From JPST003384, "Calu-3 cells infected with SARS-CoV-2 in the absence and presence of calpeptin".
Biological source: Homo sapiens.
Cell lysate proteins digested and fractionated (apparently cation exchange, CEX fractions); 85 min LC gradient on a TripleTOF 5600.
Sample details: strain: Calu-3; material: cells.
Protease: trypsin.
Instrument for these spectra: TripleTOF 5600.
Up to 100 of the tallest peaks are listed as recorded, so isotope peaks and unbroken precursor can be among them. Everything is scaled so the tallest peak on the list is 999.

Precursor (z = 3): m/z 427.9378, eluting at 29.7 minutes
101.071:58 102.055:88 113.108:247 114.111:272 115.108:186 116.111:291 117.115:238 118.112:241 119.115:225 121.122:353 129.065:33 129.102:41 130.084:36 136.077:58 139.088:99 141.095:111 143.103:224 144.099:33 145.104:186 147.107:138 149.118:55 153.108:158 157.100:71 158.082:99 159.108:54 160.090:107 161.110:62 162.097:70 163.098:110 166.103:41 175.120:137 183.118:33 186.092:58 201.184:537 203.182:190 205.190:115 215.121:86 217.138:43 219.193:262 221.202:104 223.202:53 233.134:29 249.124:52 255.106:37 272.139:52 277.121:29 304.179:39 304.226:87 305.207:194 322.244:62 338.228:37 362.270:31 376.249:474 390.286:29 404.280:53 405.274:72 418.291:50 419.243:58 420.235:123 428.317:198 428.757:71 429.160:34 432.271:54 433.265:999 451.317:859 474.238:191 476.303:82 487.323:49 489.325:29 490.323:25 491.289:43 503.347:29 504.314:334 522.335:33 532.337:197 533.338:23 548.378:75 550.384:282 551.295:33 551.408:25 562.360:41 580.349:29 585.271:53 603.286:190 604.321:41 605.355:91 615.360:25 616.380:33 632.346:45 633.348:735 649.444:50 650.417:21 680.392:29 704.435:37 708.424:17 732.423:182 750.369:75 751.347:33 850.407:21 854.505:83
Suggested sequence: [iTRAQ8plex]-AGAEVVK[iTRAQ8plex] - 98%
PTMs: an iTRAQ 8-plex tag on the N-terminus and an iTRAQ 8-plex tag on K7 | Calculated mass: 1280.7914 Da | Precursor mass error: +0.2 ppm | Matched intensity: 50% | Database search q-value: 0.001 | Protein: Tyrosine--tRNA ligase, cytoplasmic (YARS1, P54577) | Position in protein: 148-154 | Neutral mass: 1280.792 Da
What each peak is: b2 433.265, y1 451.317, b4 633.348, b1 376.249, reporter ion 121.122, b3 504.314, reporter ion 116.111, y2 550.384, reporter ion 114.111, reporter ion 113.108, reporter ion 118.112, reporter ion 117.115, reporter ion 119.115, reporter ion 115.108, b5 732.423, a4 605.355, imm E 102.055, a3 476.303, a2 405.274, y3 649.444